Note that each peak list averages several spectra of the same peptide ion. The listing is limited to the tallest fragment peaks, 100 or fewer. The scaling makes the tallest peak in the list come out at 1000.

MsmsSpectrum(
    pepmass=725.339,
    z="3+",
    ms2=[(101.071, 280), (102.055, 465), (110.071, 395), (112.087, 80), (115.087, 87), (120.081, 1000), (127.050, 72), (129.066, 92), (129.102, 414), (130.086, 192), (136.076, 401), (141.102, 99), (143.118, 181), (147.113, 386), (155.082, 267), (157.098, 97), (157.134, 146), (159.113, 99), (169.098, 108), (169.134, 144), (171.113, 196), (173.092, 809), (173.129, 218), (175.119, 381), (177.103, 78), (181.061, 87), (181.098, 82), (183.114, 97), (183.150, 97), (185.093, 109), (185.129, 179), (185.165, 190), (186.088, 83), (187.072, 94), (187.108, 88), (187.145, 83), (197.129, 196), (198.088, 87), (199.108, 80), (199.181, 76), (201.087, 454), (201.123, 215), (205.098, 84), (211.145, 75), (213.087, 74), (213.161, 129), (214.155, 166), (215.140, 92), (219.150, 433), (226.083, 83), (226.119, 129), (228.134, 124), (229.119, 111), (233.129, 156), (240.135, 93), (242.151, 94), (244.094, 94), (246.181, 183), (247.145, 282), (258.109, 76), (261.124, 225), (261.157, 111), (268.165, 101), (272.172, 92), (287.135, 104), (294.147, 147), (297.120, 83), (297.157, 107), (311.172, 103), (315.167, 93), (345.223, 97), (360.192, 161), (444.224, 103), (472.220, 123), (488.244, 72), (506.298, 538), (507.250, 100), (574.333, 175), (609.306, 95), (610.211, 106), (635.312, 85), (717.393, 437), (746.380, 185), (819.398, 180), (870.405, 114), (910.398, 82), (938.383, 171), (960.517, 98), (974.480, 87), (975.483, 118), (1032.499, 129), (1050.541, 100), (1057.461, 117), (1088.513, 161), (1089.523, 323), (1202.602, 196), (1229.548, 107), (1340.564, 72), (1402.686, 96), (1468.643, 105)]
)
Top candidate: AEGGTGDAISGFEGSVPNPYVK with a sodium ion in place of a proton (+21.982 Da) (unlocalised) (confidence 0.90)
Protein: 6-phospho-beta-glucosidase BglA (bglA, Q46829)
Residues: 324-345
Protein's organism: Escherichia coli
Peaks accounted for: imm(E) (102.055); imm(F) (120.081); y1-H2O (129.102); y1-NH3 (130.086); imm(Y) (136.076); y1 (147.113); a2 (173.092); b2 (201.087); int(EGG-H2O) (226.083); int(EGG) (244.094); y2 (246.181); b3 (258.109); b4-H2O (297.120); int(VPN) (311.172); int(PYV) (360.192); int(PNPY) (472.220); y4 (506.298); b7 (610.211); y6 (717.393); a11 (910.398); b11 (938.383); y9 (960.517)

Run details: The sample under study is from Escherichia coli. The technique used to fragment the peptides was HCD.